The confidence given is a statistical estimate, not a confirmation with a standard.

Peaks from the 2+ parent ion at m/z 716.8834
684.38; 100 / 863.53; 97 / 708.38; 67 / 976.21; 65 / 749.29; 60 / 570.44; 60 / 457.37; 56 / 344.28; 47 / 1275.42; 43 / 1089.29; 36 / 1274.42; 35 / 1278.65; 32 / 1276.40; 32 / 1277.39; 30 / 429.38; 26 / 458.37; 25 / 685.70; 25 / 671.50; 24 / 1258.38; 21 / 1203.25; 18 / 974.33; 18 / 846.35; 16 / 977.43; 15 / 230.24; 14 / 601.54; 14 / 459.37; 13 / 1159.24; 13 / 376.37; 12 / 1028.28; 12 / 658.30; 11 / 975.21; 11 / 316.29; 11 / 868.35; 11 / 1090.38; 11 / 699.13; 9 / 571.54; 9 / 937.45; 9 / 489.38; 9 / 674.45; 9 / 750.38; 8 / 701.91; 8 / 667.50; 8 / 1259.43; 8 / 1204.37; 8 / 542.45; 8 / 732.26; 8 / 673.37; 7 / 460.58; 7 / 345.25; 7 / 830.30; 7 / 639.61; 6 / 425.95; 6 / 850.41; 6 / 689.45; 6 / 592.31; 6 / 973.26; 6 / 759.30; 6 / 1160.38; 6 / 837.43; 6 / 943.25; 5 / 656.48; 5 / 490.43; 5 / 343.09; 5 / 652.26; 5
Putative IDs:
1) [TMT6plex]-NLINPSC[Carbamidomethyl]MVR, secure
Formula: C57[13C]4H106N17[15N]O17S2
Theoretical neutral mass: 1431.7529 Da
Matched intensity: 54%
Backbone bonds with an ion: 8 of 9
Protein: Ran-binding protein 6 (RANBP6, O60518)
Residues: 25-34
Protein's organism: Homo sapiens
Labelled peaks:
684.38; 100 = b(4) / 863.53; 97 = y(7) / 708.38; 67 = unassigned / 976.21; 65 = y(8) / 749.29; 60 = y(6) / 570.44; 60 = b(3) / 457.37; 56 = b(2) / 344.28; 47 = b(1) / 1275.42; 43 = unassigned / 1089.29; 36 = y(9) / 1274.42; 35 = unassigned / 1278.65; 32 = unassigned / 1276.40; 32 = unassigned / 1277.39; 30 = unassigned / 429.38; 26 = a(2) / 458.37; 25 = unassigned / 685.70; 25 = unassigned / 671.50; 24 = unassigned / 1258.38; 21 = b(9) / 1203.25; 18 = unassigned / 974.33; 18 = unassigned / 846.35; 16 = y(7)-NH3 / 977.43; 15 = unassigned / 230.24; 14 = unassigned / 601.54; 14 = unassigned / 459.37; 13 = unassigned / 1159.24; 13 = unassigned / 376.37; 12 = unassigned / 1028.28; 12 = b(7) / 658.30; 11 = unassigned / 975.21; 11 = unassigned / 316.29; 11 = a(1) / 868.35; 11 = b(6) / 1090.38; 11 = y(9) isotope / 699.13; 9 = unassigned / 571.54; 9 = b(3) isotope / 937.45; 9 = unassigned / 489.38; 9 = unassigned / 674.45; 9 = unassigned / 750.38; 8 = y(6) isotope / 701.91; 8 = unassigned / 667.50; 8 = b(4)-NH3 / 1259.43; 8 = b(9) isotope / 1204.37; 8 = unassigned / 542.45; 8 = a(3) / 732.26; 8 = y(6)-NH3 / 673.37; 7 = unassigned / 460.58; 7 = unassigned / 345.25; 7 = unassigned / 830.30; 7 = unassigned / 639.61; 6 = unassigned / 425.95; 6 = unassigned / 850.41; 6 = b(6)-H2O / 689.45; 6 = unassigned / 592.31; 6 = unassigned / 973.26; 6 = unassigned / 759.30; 6 = unassigned / 1160.38; 6 = unassigned / 837.43; 6 = unassigned / 943.25; 5 = unassigned / 656.48; 5 = a(4) / 490.43; 5 = unassigned / 343.09; 5 = unassigned / 652.26; 5 = y(5)

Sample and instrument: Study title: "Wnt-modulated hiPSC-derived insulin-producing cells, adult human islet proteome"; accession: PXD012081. Sample organism: Homo sapiens. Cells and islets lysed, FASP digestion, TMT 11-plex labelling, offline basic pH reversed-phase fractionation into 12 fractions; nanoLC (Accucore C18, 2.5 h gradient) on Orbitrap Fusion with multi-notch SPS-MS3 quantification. Sample conditions: run type: fraction series; material: hiPSC-derived pancreatic endocrine cells and adult pancreatic islets (mixed in TMT pool); extract: basic pH reversed-phase peptide fraction. The protease used was trypsin. Spectra were acquired by CID fragmentation; the instrument was Orbitrap Fusion. MS2 resolution: low (0.5 m/z tolerance).